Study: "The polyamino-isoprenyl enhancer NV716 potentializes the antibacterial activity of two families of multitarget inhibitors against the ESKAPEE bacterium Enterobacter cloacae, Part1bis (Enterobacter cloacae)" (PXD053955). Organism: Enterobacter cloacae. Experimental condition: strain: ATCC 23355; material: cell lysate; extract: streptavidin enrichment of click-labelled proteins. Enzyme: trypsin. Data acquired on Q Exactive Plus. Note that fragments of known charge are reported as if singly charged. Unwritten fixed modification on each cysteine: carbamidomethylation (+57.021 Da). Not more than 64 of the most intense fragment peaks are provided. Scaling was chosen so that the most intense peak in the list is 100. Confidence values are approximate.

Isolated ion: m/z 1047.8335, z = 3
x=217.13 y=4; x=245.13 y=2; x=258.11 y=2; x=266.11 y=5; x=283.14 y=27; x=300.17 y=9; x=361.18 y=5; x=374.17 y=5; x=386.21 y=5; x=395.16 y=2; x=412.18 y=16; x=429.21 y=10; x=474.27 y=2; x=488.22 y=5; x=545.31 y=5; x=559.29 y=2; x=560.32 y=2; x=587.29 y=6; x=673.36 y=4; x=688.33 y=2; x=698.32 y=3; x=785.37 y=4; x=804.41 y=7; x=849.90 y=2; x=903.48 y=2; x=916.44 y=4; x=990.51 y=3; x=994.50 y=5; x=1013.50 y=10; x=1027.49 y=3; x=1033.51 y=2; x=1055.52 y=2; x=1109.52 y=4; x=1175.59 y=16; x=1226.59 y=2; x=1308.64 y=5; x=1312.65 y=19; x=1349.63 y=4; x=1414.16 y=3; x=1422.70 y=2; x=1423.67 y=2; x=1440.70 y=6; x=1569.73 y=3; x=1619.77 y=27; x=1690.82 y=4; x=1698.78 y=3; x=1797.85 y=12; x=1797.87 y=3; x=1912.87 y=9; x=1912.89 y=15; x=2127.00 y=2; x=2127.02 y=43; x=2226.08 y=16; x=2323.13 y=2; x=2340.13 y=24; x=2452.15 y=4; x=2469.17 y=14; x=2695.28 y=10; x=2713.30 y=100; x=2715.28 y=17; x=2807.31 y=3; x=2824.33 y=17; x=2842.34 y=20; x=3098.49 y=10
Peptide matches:
1. K[Carbamyl]QEPFENVTLDVEEQHQGSVMQALGER 0.80
2. [Carbamyl]-KQEPFENVTLDVEEQHQGSVMQALGER 0.05
The doubt is over which residue is modified.
Peak identities (first sequence): {"internal-PF-CO": 217.13, "internal-PF": 245.13, "internal-QE": 258.11, "b2-NH3": 283.14, "b2": 300.17, "y3": 361.18, "internal-EPF": 374.17, "b3-NH3": 412.18, "b3": 429.21, "y4": 474.27, "internal-PFEN": 488.22, "y5": 545.31, "internal-PFENV": 587.29, "y6": 673.36, "internal-PFENVT": 688.33, "y14 2+": 785.37, "y7": 804.41, "y15 2+": 849.90, "y8": 903.48, "y9": 990.51, "y18 2+": 1013.50, "y11": 1175.59, "y22-NH3 2+": 1226.59, "y23 2+": 1308.64, "y12": 1312.65, "y13-H2O": 1422.70, "y13-NH3": 1423.67, "y13": 1440.70, "y14": 1569.73, "y15": 1698.78, "y16": 1797.85, "y17": 1912.89, "y19": 2127.02, "y20": 2226.08, "y21-NH3": 2323.13, "y21": 2340.13, "b21-NH3": 2452.15, "b21": 2469.17, "y24-H2O": 2695.28, "y24": 2713.30, "y25-H2O": 2824.33, "y25": 2842.34}